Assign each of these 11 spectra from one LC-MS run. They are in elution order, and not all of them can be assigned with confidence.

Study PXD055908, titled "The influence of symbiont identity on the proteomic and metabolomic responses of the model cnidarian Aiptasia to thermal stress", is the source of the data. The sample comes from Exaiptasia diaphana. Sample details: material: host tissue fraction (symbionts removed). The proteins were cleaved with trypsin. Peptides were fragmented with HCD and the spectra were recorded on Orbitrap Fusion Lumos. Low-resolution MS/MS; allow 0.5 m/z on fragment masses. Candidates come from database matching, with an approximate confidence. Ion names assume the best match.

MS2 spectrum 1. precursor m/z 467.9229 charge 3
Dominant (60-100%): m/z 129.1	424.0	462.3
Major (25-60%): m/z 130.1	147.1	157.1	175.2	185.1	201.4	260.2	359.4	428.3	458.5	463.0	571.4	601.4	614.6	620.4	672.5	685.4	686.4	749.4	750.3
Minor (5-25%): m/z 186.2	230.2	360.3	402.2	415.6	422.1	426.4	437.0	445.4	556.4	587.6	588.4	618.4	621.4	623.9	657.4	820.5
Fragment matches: {"y1": 175.2, "y3": 402.2, "y5": 618.4, "y6 2+": 359.4, "y7 2+": 424.0, "b4": 428.3, "b5": 556.4, "b6": 685.4, "y5-NH3": 601.4, "a1": 129.1, "b11 2+ or y11-H2O 2+": 614.6, "parent-H2O 3+": 462.3, "b6 M+1": 686.4}
Possible peptides:
1. RASIQEVSEARR - 0.99
Theoretical neutral mass: 1400.7484 Da; Precursor error: -1.1 ppm; Bonds covered: 6 of 11

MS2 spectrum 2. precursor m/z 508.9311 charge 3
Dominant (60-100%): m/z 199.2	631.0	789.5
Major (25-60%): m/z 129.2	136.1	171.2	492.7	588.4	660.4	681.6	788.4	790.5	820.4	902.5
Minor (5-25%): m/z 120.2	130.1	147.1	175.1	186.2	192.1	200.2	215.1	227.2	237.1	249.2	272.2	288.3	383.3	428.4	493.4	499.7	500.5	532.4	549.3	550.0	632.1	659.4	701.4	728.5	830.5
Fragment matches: {"y1": 175.1, "y2": 272.2, "y9 2+": 492.7, "y11 2+": 631.0, "y12 2+": 681.6, "a2": 237.1, "y8 2+ or y3": 428.4, "y10 2+ or b10 2+": 549.3, "Imm-Y": 136.1}
Possible peptides:
1. YTYIETTGPARPR - 0.99
Theoretical neutral mass: 1523.7732 Da; Precursor error: -1.2 ppm; Bonds covered: 5 of 12

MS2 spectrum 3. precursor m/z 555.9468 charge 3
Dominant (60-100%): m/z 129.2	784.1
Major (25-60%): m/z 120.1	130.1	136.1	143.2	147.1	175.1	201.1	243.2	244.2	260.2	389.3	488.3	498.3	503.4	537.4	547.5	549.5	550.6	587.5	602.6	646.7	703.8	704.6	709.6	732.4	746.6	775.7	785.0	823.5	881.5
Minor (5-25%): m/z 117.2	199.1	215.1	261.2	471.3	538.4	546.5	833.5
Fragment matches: {"y1": 147.1, "y3": 389.3, "y4": 488.3, "y5": 587.5, "y7": 833.5, "y12 2+": 646.7, "y13 2+": 703.8, "y14 2+": 784.1, "b2": 260.2, "y1-H2O": 129.2, "y4-NH3": 471.3, "Imm-F": 120.1}
Possible peptides:
1. VC[Carbamidomethyl]DGTDKGFVVVNQK - 0.99
Theoretical neutral mass: 1664.8192 Da; Precursor error: -0.4 ppm; Bonds covered: 8 of 14

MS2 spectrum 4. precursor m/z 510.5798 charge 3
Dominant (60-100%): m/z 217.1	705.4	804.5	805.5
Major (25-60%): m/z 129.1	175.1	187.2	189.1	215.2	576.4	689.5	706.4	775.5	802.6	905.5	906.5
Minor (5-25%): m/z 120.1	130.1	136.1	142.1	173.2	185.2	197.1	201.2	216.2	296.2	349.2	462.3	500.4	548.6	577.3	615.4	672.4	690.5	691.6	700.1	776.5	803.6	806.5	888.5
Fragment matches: {"y4": 500.4, "y5": 615.4, "y12 2+": 700.1, "b7": 802.6, "y1-H2O": 129.1, "b2-H2O": 185.2, "a2": 175.1}
Possible peptides:
1. MATLQEQLDHESK - 0.90
Theoretical neutral mass: 1528.7192 Da; Precursor error: -1.0 ppm; Bonds covered: 4 of 12

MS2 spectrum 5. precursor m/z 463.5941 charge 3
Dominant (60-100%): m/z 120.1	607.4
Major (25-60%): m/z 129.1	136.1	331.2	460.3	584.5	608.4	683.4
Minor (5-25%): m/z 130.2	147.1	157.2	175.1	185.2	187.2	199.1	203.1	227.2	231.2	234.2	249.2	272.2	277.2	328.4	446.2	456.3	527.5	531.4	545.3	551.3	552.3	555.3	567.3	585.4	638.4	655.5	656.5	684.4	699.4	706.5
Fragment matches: {"y1": 175.1, "y3": 331.2, "y4": 460.3, "y5": 607.4, "y6": 706.5, "b5": 584.5, "b6": 683.4, "y1-H2O": 157.2, "b5-NH3": 567.3, "b8-H2O 2+": 456.3, "Imm-F": 120.1, "b5 M+1": 585.4, "y5 M+1": 608.4, "b6 M+1": 684.4}
Possible peptides:
1. KPPFNVVFEGVR - 0.99
Theoretical neutral mass: 1387.7612 Da; Precursor error: -0.5 ppm; Bonds covered: 6 of 11

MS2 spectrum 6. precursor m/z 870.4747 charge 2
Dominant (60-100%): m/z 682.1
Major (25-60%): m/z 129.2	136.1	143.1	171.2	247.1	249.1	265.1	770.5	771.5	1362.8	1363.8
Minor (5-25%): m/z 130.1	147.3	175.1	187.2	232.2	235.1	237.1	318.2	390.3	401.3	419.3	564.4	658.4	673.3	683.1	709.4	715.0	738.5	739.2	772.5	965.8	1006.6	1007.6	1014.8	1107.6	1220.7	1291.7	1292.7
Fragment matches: {"y1": 175.1, "y2": 232.2, "y6": 658.4, "y7": 771.5, "y9": 1007.6, "y13": 1362.8, "y13 2+": 682.1, "y14 2+": 738.5, "b2": 265.1, "b2-H2O": 247.1, "b12-NH3": 1291.7, "a2": 237.1, "y7 M+1": 772.5, "b12-NH3 M+1": 1292.7, "y13 M+1": 1363.8}
Possible peptides:
1. YTLPSGNHVILLAEGR - 0.90
Theoretical neutral mass: 1738.9366 Da; Precursor error: -1.0 ppm; Bonds covered: 7 of 15

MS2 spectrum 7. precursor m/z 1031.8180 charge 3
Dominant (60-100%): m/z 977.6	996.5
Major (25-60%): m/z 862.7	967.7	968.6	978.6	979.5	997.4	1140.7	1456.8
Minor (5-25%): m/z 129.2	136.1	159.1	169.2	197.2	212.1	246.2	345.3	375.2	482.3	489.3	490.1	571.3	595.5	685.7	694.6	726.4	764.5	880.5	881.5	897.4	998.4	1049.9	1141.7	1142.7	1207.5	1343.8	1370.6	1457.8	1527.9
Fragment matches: {"y2": 246.2, "y3": 345.3, "y4": 482.3, "y5": 595.5, "y6": 694.6, "y8": 880.5, "y9": 977.6, "y9 2+": 489.3, "y10": 1140.7, "y14": 1456.8, "y15": 1527.9, "y15 2+": 764.5, "y17 2+": 862.7, "y20 2+": 1049.9, "b6": 726.4, "b8": 897.4, "b9": 996.5, "b11": 1207.5, "b12": 1370.6, "b19-H2O 2+ or a9": 968.6, "Imm-Y": 136.1, "Imm-W": 159.1, "y8 M+1": 881.5, "y9 M+1": 978.6, "b9 M+1": 997.4, "y10 M+1": 1141.7, "y14 M+1": 1457.8}
Possible peptides:
1. WEDASHGNVPNYPVAGGSDYPGEVLHVAR - 0.99
Theoretical neutral mass: 3092.4377 Da; Precursor error: -1.8 ppm; Bonds covered: 15 of 28

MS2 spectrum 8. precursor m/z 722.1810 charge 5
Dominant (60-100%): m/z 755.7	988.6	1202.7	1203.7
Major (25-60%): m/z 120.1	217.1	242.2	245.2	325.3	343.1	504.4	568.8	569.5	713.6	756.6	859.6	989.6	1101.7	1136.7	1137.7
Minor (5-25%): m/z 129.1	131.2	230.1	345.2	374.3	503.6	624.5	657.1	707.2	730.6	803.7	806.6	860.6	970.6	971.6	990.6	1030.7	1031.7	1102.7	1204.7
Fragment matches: {"y12 2+": 707.2, "y13 2+": 755.7, "b2": 245.2, "y1-H2O": 129.1, "y2-H2O": 230.1, "a2": 217.1, "b10 2+ or y10 2+": 568.8, "y10 or b10": 1136.7, "Imm-F": 120.1}
Possible peptides:
1. DEPLNLKPNDKNTLSVAFTPFEPGEHKINITK - 0.60
2. something else - 0.40

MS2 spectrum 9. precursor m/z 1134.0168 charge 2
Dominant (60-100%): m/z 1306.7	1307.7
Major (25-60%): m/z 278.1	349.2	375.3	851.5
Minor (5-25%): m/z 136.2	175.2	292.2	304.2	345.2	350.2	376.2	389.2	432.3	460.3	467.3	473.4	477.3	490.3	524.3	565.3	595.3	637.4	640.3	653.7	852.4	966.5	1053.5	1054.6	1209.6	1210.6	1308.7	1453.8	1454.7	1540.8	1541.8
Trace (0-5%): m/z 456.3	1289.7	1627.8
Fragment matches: {"y1": 175.2, "y2": 304.2, "y3": 375.3, "y4": 490.3, "y5": 637.4, "y7": 851.5, "y8": 966.5, "y9": 1053.5, "y11": 1209.6, "y12": 1306.7, "y13": 1453.8, "y14": 1540.8, "y15": 1627.8, "b2": 278.1, "b3": 349.2, "b6": 640.3, "y4-NH3": 473.4, "y12-NH3": 1289.7, "b3 M+1": 350.2, "y3 M+1": 376.2, "y7 M+1": 852.4, "y9 M+1": 1054.6, "y11 M+1": 1210.6, "y12 M+1": 1307.7, "y13 M+1": 1454.7, "y14 M+1": 1541.8}
Possible peptides:
1. YNAYGASSFPGVSDTIFDAER - 0.99
Theoretical neutral mass: 2266.0178 Da; Precursor error: +0.5 ppm; Bonds covered: 15 of 20

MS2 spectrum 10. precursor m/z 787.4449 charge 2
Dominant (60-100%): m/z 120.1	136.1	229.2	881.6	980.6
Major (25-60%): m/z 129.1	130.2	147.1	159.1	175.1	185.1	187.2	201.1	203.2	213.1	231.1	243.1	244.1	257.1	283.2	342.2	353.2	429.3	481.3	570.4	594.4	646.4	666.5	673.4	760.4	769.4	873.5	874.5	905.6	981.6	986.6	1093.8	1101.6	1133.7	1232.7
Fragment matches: {"y1": 147.1, "y4": 429.3, "y8": 905.6, "y10": 1133.7, "y11": 1232.7, "y12 2+": 673.4, "b2": 229.2, "b3": 342.2, "y1-H2O": 129.1, "y2-H2O": 257.1, "y6-NH3": 646.4, "b9-H2O": 980.6, "a2": 201.1, "Imm-F": 120.1, "b9-H2O M+1": 981.6}
Possible peptides:
1. DLLVDLLESFPGKK - 0.90
Theoretical neutral mass: 1572.8763 Da; Precursor error: -0.7 ppm; Bonds covered: 6 of 13

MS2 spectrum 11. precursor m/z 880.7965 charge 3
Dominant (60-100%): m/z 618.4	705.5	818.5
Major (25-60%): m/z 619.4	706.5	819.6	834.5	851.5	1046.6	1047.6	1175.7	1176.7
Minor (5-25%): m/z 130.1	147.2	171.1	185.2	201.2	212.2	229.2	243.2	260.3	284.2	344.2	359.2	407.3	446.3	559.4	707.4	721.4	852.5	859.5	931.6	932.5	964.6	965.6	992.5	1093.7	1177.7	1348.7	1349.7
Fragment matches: {"y1": 147.2, "y2": 260.3, "y3": 407.3, "y5": 618.4, "y6": 705.5, "y7": 818.5, "y8": 931.6, "y9": 1046.6, "y10": 1175.7, "b2": 171.1, "b3": 284.2, "b9": 851.5, "b10": 964.6, "y1-NH3": 130.1, "y2-NH3": 243.2, "b8-NH3": 721.4, "b9-NH3": 834.5, "b14-H2O": 1348.7, "b11 or y20 2+": 1093.7, "y5 M+1": 619.4, "y6 M+1": 706.5, "y7 M+1": 819.6, "b9 M+1": 852.5, "y8 M+1": 932.5, "b10 M+1": 965.6, "y9 M+1": 1047.6, "y10 M+1": 1176.7, "b14-H2O M+1": 1349.7}
Possible peptides:
1. VALNGPEGILEEGSVEDLLSPNFLK - 0.99
Theoretical neutral mass: 2639.3694 Da; Precursor error: -0.7 ppm; Bonds covered: 13 of 24